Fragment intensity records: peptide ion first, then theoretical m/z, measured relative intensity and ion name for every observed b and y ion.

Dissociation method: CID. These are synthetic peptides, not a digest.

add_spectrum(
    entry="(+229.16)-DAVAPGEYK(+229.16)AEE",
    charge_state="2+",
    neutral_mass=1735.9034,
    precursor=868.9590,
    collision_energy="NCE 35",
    m_z=np.array([345.197,416.234,515.303,576.293,586.340,611.811,683.393,695.393,705.398,730.911,740.414,795.432,868.461,869.457,997.504,1032.520,1054.525,1151.578,1222.615,1321.684,1392.721]),
    relInt=np.array([35,42,70,2,66,1,2,15,8,20,3,19,2,5,4,4,9,100,43,9,16]),
    ann=["b1","b2","b3","y8²⁺","b4","y9²⁺","b5","b9²⁺","y4","b10²⁺","b6","b11²⁺","y5","b7","y6","b8","y7","y8","y9","y10","y11"]
)

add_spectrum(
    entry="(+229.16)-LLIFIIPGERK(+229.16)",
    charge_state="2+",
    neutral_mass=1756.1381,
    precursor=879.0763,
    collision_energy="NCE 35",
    m_z=np.array([343.254,376.276,408.250,456.338,532.377,569.422,594.869,651.411,661.419,691.442,707.953,716.491,718.441,815.494,829.575,928.578,942.659,1041.662,1188.730,1225.776,1301.814,1381.877,1414.898]),
    relInt=np.array([37,22,1,61,16,59,2,3,2,5,8,62,6,100,69,47,51,41,81,4,39,13,31]),
    ann=["b1","y1","y5²⁺","b2","y2","b3","y8²⁺","y9²⁺","y3","b10²⁺","y10²⁺","b4","y4","y5","b5","y6","b6","y7","y8","b9","y9","b10","y10"]
)

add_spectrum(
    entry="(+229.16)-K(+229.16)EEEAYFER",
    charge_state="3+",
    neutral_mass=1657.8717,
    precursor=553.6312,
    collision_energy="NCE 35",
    m_z=np.array([175.119,294.218,358.739,423.260,451.230,487.782,523.300,536.733,587.428,604.832,614.293,678.366,685.330,716.471,742.887,814.373,943.416,1045.593,1072.458,1208.656]),
    relInt=np.array([19,3,16,20,3,22,38,1,1,50,4,34,12,6,100,8,6,1,3,2]),
    ann=["y1","b1²⁺","b2²⁺","b3²⁺","y3","b4²⁺","b5²⁺","y8²⁺","b1","b6²⁺","y4","b7²⁺","y5","b2","b8²⁺","y6","y7","b5","y8","b6"]
)

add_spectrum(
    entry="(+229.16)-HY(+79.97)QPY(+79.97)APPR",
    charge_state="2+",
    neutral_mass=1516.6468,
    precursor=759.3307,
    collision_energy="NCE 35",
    m_z=np.array([272.172,342.149,367.229,369.224,390.676,418.189,440.262,539.704,575.222,576.220,610.259,623.748,672.275,683.291,738.317,780.344,835.370,908.403,1078.400,1149.437,1151.432,1246.490,1343.542]),
    relInt=np.array([7,6,8,76,3,5,42,3,5,2,31,7,12,13,100,80,2,5,36,96,17,10,6]),
    ann=["y2","y5²⁺","b1","y3","y6²⁺","b4²⁺","y4","b5²⁺","b6²⁺","y8²⁺","b2","b7²⁺","b8²⁺","y5","b3","y6","b4","y7","b5","b6","y8","b7","b8"]
)

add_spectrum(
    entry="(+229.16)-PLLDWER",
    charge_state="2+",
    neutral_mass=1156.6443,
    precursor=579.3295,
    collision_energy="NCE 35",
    m_z=np.array([175.119,440.307,490.241,553.391,605.268,668.418,718.352,831.436,854.497,983.540]),
    relInt=np.array([6,6,82,10,3,100,4,2,8,19]),
    ann=["y1","b2","y3","b3","y4","b4","y5","y6","b5","b6"]
)

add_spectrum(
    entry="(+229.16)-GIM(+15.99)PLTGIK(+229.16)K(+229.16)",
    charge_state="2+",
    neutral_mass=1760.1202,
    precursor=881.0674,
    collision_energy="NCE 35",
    m_z=np.array([287.192,376.276,400.276,502.847,547.311,607.915,644.364,681.433,693.433,733.534,737.975,757.448,846.618,858.496,903.639,915.517,1004.687,1028.601,1117.771,1214.824,1361.859,1385.859,1474.943]),
    relInt=np.array([11,18,34,5,32,31,2,10,28,36,3,15,8,32,38,4,27,16,4,100,13,11,1]),
    ann=["b1","y1","b2","y5²⁺","b3","y7²⁺","b4","y8²⁺","b9²⁺","y2","y9²⁺","b5","y3","b6","y4","b7","y5","b8","y6","y7","y8","b9","y9"]
)

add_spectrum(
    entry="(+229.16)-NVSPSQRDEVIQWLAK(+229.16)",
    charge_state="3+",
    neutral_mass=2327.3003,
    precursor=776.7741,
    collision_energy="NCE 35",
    m_z=np.array([344.213,376.276,443.282,447.313,499.783,530.314,557.296,560.397,608.369,621.817,627.366,671.352,714.398,727.894,743.933,746.476,791.923,807.962,842.457,851.478,874.535,884.963,900.004,941.505,943.520,977.023,987.619,993.055,998.558,1086.687,1113.585,1215.730,1242.628,1330.757,1341.696,1454.780,1582.839]),
    relInt=np.array([16,22,12,36,8,22,33,32,13,22,1,14,9,18,11,41,57,2,6,4,16,42,33,37,43,14,11,27,3,100,3,9,2,3,4,3,3]),
    ann=["b1","y1","b2","y2","b7²⁺","b3","b8²⁺","y3","y8²⁺","b9²⁺","b4","b10²⁺","b5","b11²⁺","y10²⁺","y4","b12²⁺","y11²⁺","b6","y12²⁺","y5","b13²⁺","y13²⁺","b14²⁺","y14²⁺","b15²⁺","y6","y15²⁺","b7","y7","b8","y8","b9","y9","b10","b11","b12"]
)

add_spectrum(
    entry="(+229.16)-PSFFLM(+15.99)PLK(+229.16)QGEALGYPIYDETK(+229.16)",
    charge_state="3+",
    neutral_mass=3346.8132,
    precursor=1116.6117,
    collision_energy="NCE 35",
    m_z=np.array([606.366,821.476,884.456,925.518,961.036,968.511,1017.579,1046.089,1085.593,1094.593,1127.621,1190.662,1232.689,1257.656,1314.678,1371.734,1427.762,1498.799]),
    relInt=np.array([43,29,14,29,43,29,71,43,43,100,43,57,14,14,57,29,14,14]),
    ann=["y3","b5","y5","b12²⁺","b13²⁺","b6","b14²⁺","b15²⁺","y15²⁺","y7","b16²⁺","y17²⁺","b18²⁺","y8","y9","b20²⁺","y10","y11"]
)

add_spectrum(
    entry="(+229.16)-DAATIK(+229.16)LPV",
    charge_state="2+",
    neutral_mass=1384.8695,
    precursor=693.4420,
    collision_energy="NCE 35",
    m_z=np.array([345.197,416.234,487.271,521.347,529.834,586.376,588.319,634.903,685.481,701.403,798.565,899.613,970.650,1041.687,1058.661,1171.745]),
    relInt=np.array([8,5,5,1,66,100,7,7,5,3,3,6,4,5,2,3]),
    ann=["b1","b2","b3","y8²⁺","b6²⁺","b7²⁺","b4","b8²⁺","y4","b5","y5","y6","y7","y8","b6","b7"]
)

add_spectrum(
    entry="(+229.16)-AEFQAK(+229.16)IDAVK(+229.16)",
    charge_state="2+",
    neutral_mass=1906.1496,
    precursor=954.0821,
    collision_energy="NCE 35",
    m_z=np.array([301.207,376.276,430.250,475.344,546.381,566.379,567.340,577.318,601.897,623.882,661.408,665.927,681.395,705.377,716.914,739.461,766.448,774.492,776.414,803.982,1131.750,1133.672,1202.787,1246.756,1330.846,1361.783,1432.820,1477.914,1531.888,1606.957]),
    relInt=np.array([3,23,9,8,71,2,2,5,4,3,13,2,48,11,10,21,16,12,7,10,9,18,12,14,5,100,11,9,27,4]),
    ann=["b1","y1","b2","y2","y3","y6²⁺","b6²⁺","b3","y7²⁺","b7²⁺","y4","y8²⁺","b8²⁺","b4","b9²⁺","y9²⁺","b10²⁺","y5","b5","y10²⁺","y6","b6","y7","b7","y8","b8","b9","y9","b10","y10"]
)

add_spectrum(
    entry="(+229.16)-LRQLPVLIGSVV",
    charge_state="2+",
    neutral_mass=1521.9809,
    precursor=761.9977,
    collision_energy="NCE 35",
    m_z=np.array([343.254,468.813,474.292,499.355,525.355,581.897,587.376,610.408,627.414,653.924,686.445,703.458,740.498,783.497,936.619,1049.703,1162.787,1180.741,1219.809,1306.841]),
    relInt=np.array([1,12,2,1,33,49,1,46,2,100,1,46,13,2,12,21,11,2,4,4]),
    ann=["b1","b6²⁺","y5","b2","b7²⁺","b8²⁺","y6","b9²⁺","b3","b10²⁺","y7","b11²⁺","b4","y8","b6","b7","b8","y11","b9","b10"]
)